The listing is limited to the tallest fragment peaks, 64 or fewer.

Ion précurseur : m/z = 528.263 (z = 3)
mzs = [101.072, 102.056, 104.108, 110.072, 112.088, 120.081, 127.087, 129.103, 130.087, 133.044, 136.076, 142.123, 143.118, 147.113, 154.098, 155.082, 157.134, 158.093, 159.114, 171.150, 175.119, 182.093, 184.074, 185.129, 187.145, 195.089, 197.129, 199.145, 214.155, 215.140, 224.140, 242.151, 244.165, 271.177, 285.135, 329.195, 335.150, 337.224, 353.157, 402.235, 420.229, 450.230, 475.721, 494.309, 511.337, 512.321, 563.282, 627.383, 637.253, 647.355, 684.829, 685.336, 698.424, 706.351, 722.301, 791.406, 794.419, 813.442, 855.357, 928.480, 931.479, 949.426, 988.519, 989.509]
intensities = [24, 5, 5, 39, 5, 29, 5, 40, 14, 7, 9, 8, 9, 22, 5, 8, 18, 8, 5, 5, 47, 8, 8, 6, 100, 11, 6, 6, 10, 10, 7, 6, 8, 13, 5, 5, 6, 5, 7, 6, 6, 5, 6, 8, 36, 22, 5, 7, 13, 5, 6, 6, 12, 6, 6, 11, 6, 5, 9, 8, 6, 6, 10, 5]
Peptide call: TIGDAHGHFVQC[Carbamidomethyl]IK (confidence 0.99)
Molecular formula: C69H107N21O20S
Matched intensity: 45%
Bonds covered: 8 of 13
Taxon: Neurospora crassa
Identified fragments: 147.11 -> y1 | 420.23 -> y3 | 647.36 -> y5 | 794.42 -> y6 | 931.48 -> y7 | 988.52 -> y8 | 563.28 -> y9 2+ | 684.83 -> y12 2+ | 215.14 -> b2 | 129.10 -> y1-H2O | 130.09 -> y1-NH3 | 197.13 -> b2-H2O | 187.15 -> a2 | 244.17 -> a3 | 101.07 -> Q immonium | 110.07 -> H immonium | 120.08 -> F immonium | 133.04 -> C(cam) immonium | 685.34 -> y12 2+ iso1

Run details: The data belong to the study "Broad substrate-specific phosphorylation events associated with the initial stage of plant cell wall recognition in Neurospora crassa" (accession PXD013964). The origin of the sample is Neurospora crassa. Experimental condition: strain: FGSC 2489; genotype: wild type; medium: Vogel's salts, pre-grown on 2% sucrose; treatment: D-xylose; dose: 2 mM; time: 2 minute. The digest was prepared with trypsin. The instrument in this experiment was Q Exactive.